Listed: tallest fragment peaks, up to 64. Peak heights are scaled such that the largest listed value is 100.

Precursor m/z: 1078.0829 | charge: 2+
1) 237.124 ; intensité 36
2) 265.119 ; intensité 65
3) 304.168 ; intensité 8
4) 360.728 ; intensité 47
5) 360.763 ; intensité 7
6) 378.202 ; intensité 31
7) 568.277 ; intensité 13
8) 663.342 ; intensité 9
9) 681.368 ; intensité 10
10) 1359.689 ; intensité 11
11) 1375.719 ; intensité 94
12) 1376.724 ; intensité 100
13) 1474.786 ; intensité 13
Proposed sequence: TYIVGFVPSSADVQAFNLVK (prob. 60%)
Peak labels: 237.124 = a(2) | 265.119 = b(2) | 304.168 = int(VGF) | 378.202 = b(3) | 1375.719 = y(13) | 1376.724 = y(13) iso1 | 1474.786 = y(14)

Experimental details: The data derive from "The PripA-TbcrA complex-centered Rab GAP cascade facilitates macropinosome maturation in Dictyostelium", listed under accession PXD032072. The biological material was derived from Dictyostelium discoideum. Digestion: trypsin. Precursors were fragmented using HCD; instrument: Q Exactive.